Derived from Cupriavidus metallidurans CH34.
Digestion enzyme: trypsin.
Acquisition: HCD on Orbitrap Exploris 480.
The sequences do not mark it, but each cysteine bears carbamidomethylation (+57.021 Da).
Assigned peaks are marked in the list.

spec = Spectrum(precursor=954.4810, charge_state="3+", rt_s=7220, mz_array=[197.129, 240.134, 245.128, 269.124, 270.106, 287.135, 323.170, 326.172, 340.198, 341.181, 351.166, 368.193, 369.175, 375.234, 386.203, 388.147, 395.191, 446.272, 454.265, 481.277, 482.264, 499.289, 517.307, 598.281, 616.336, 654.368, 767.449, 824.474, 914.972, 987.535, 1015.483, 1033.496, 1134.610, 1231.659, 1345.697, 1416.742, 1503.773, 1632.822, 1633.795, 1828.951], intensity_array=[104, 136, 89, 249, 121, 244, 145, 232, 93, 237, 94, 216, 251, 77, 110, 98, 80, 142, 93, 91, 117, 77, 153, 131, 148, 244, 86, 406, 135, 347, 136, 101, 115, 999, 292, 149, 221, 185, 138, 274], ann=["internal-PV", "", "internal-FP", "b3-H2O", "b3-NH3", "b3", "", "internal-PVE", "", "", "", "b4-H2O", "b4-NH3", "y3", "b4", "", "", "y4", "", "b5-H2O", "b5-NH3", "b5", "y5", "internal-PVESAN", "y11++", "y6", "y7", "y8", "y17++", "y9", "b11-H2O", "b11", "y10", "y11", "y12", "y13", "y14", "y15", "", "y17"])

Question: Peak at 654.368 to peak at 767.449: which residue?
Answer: Taking the difference yields 113.081, in agreement with leucine or isoleucine (L/I), residue mass 113.084.

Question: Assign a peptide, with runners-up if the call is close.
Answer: {"QGTVIAGGSDFPVESANPFYGLHAAVTR": 0.99}

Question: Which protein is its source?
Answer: Metal-dependent amidohydrolase with the TIM-barrel fold (Rmet_4653, Q1LEB1), residues 442 to 469.

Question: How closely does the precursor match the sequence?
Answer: Calculated m/z: 954.4787; error: +2.4 ppm.